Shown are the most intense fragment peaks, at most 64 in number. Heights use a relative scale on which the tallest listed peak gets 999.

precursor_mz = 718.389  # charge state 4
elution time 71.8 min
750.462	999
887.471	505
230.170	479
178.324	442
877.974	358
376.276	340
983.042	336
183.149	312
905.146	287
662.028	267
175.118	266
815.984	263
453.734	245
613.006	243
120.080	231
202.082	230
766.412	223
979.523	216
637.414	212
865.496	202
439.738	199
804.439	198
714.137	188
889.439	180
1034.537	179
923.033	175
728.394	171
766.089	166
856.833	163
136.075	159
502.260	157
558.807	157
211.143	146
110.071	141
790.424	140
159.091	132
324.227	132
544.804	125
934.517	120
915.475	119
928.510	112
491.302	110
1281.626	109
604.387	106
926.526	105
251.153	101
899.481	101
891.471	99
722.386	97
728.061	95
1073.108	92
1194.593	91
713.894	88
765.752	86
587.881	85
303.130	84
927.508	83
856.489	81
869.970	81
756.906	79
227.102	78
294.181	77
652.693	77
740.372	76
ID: [TMT6plex]-DRYGGQPLFSEK[TMT6plex]FPTLWSGAR
Probability: 99%
Could also be: none
Monoisotopic mass: 2869.5281 Da | Matched intensity: 45% | Bonds covered: 12 of 20 | Species: Homo sapiens | Order not fixed by the main ion series: D1-R2, Y3-Q6, S10-E11, W17-A20
Assigned peaks: 120.080 = immonium F; 136.075 = immonium Y; 159.091 = immonium W; 175.118 = y1; 230.170 = cleaved tag; 251.153 = b2²⁺; 453.734 = b6²⁺; 502.260 = b7²⁺; 558.807 = b8²⁺; 613.006 = b12³⁺; 662.028 = b13³⁺; 713.894 = prec-H2O⁴⁺; 714.137 = prec-NH3⁴⁺; 728.061 = b15³⁺; 728.394 = b15³⁺ isotope; 740.372 = b11²⁺; 765.752 = b16³⁺; 766.089 = b16³⁺ isotope; 790.424 = y7; 804.439 = y12²⁺; 877.974 = y13²⁺; 887.471 = y8; 889.439 = b6-NH3; 899.481 = b20³⁺; 934.517 = y14²⁺; 983.042 = y15²⁺; 1034.537 = y9

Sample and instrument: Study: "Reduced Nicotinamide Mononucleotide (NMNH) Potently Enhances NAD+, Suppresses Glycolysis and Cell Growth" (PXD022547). The material is from Homo sapiens. The proteins underwent trypsin digestion. MS instrument: Orbitrap Fusion Lumos | fragmentation: HCD.